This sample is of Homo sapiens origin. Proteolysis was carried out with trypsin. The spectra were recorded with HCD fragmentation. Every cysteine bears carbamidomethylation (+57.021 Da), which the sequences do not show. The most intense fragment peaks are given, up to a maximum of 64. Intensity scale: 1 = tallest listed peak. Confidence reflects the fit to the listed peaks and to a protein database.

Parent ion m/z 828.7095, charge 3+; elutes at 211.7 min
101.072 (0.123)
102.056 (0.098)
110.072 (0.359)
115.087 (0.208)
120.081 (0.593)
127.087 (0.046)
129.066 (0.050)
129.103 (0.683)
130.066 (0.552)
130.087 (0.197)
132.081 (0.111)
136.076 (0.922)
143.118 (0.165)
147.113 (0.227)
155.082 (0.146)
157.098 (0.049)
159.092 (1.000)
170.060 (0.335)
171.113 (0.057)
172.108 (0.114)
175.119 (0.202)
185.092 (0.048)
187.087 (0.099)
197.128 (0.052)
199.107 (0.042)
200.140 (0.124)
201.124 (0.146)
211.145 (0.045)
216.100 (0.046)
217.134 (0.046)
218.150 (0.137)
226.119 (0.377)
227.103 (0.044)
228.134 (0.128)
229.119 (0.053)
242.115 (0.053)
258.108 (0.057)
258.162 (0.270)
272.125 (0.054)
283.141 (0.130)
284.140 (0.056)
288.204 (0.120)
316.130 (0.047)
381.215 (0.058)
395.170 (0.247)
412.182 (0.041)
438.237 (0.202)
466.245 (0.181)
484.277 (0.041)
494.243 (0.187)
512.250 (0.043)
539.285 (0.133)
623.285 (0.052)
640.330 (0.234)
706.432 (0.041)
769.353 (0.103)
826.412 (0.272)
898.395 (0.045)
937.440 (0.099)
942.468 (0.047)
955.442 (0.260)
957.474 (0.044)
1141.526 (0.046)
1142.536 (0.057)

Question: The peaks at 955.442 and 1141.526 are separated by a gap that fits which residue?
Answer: Between the peaks lies a gap of 186.084, matching tryptophan (W), for which the residue mass is 186.079.

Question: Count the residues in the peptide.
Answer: Residue count: 20.

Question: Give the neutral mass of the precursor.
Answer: 2483.107 Da, where the mass equals 3 times (m/z − 1.00728).

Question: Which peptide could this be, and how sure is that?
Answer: EPWVEQEGPQYWEWTTGYAK
ID confidence: 0.99

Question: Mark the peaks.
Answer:
y1: 147.113
y2: 218.150
y3: 381.215
y4: 438.237
y5: 539.285
y6: 640.330
y7: 826.412
y8: 955.442
y9: 1141.526
b2: 227.103
b4: 512.250
b6: 769.353
b7: 898.395
y1-H2O: 129.103
y1-NH3: 130.087
y2-H2O: 200.140
y2-NH3: 201.124
y8-H2O: 937.440
b3-H2O: 395.170
b4-H2O: 494.243
b5-H2O: 623.285
a1: 102.056
a2: 199.107
int(GP-CO): 127.087
int(GP): 155.082
int(PQ): 226.119
int(VE): 229.119
int(EQ): 258.108
int(GPQ): 283.141
int(PW): 284.140
int(WE): 316.130
int(QEGP): 412.182
imm(Q): 101.072
imm(Y): 136.076
imm(W): 159.092
y9 13C: 1142.536

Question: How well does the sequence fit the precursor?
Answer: Error in ppm: -0.1 (calculated m/z 828.7096).

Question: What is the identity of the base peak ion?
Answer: Ion imm(W) is the peak at m/z 159.092: the immonium ion of tryptophan.